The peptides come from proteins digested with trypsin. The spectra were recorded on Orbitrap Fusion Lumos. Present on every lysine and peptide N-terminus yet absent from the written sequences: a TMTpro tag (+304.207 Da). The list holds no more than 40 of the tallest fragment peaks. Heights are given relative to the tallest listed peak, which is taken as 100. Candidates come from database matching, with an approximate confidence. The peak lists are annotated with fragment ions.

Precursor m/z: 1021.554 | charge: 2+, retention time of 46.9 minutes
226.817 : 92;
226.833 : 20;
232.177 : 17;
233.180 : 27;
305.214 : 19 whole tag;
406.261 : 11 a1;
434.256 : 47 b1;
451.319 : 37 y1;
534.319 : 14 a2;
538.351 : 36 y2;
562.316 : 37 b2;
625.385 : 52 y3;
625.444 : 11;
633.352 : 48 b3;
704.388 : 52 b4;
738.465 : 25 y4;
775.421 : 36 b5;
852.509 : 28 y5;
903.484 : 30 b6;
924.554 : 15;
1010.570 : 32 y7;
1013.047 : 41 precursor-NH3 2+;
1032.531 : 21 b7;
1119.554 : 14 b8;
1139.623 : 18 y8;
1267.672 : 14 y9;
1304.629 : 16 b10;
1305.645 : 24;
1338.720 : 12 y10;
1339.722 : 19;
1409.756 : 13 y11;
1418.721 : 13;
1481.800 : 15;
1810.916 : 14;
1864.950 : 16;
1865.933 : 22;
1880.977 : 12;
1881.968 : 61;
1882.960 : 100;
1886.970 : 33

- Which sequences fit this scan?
  EQAAAQESANLSSK - 99%

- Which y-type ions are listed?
  y1, y2, y3, y4, y5, y7, y8, y9, y10 and y11.

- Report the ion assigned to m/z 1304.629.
  mz=1304.629; ion=b10; description=the first 10 residues (EQAAAQESAN), charge 1+

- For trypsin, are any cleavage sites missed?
  Count: 0.

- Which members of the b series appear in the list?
  b1, b2, b3, b4, b5, b6, b7, b8 and b10.